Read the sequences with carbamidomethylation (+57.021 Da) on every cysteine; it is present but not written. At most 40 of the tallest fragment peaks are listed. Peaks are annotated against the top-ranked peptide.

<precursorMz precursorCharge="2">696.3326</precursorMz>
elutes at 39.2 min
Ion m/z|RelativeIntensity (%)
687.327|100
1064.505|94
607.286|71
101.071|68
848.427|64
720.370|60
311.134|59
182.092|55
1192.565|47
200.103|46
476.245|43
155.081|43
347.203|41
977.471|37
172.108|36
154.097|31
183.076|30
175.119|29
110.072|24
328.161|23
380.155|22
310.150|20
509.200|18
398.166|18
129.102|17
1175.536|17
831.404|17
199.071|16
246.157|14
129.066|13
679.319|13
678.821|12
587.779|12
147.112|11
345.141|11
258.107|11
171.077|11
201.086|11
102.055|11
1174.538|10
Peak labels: a1+ at 101.071, E immonium at 102.055, a2+ at 172.108, y1+ at 175.119, b2-H2O+ at 182.092, b2-NH3+ at 183.076, b2+ at 200.103, y2+ at 246.157, internal EQ at 258.107, b3-H2O+ at 310.150, b3-NH3+ at 311.134, b3+ at 328.161, internal QSE at 345.141, y3+ at 347.203, b4-NH3+ at 398.166, y4+ at 476.245, y10-H2O++ at 587.779, y5+ at 607.286, prec-H2O++ at 687.327, y6+ at 720.370, y7-NH3+ at 831.404, y7+ at 848.427, y8+ at 977.471, y9+ at 1064.505, y10-NH3+ at 1175.536, y10+ at 1192.565
Sequences that fit: {"QAQSEQLMETAR": "99%"}
Mods: none
Chemical formula: C55H94N18O22S
Calculated mass: 1390.6511 Da
Mass error: -0.3 ppm
Backbone bonds with an ion: 10 of 11
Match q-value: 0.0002
Protein match: Uncharacterized protein (D9Q98_004762, A0A9D4YXR7)

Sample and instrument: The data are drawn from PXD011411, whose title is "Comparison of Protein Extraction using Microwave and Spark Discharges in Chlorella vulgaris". Origin (species): Chlorella vulgaris. The proteins were cleaved with trypsin. Instrument and fragmentation method: Q Exactive, HCD.